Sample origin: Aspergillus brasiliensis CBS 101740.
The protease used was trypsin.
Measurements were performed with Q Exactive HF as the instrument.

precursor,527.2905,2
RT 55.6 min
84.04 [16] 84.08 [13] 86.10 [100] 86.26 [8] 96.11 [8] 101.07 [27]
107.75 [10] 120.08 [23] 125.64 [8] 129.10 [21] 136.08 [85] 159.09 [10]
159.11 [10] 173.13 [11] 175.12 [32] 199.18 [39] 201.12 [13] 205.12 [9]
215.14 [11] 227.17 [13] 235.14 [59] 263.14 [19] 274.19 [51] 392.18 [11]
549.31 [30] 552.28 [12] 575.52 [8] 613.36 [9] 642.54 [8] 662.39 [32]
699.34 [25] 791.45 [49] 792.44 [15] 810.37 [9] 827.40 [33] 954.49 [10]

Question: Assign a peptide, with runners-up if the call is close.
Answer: VYEIGAVFR
Confidence in the match: 0.90
Alternatives: LLQFYDVR, probability 0.05
The fragments do not clearly separate these candidates.

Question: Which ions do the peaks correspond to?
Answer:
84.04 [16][immonium E-H2O] 84.08 [13][?] 86.10 [100][immonium L/I] 86.26 [8][?] 96.11 [8][?] 101.07 [27][?]
107.75 [10][?] 120.08 [23][immonium F] 125.64 [8][?] 129.10 [21][?] 136.08 [85][immonium Y] 159.09 [10][?]
159.11 [10][?] 173.13 [11][?] 175.12 [32][y1] 199.18 [39][?] 201.12 [13][?] 205.12 [9][?]
215.14 [11][?] 227.17 [13][?] 235.14 [59][a2] 263.14 [19][b2] 274.19 [51][?] 392.18 [11][b3]
549.31 [30][y5] 552.28 [12][?] 575.52 [8][?] 613.36 [9][?] 642.54 [8][?] 662.39 [32][y6]
699.34 [25][?] 791.45 [49][y7] 792.44 [15][?] 810.37 [9][?] 827.40 [33][?] 954.49 [10][y8]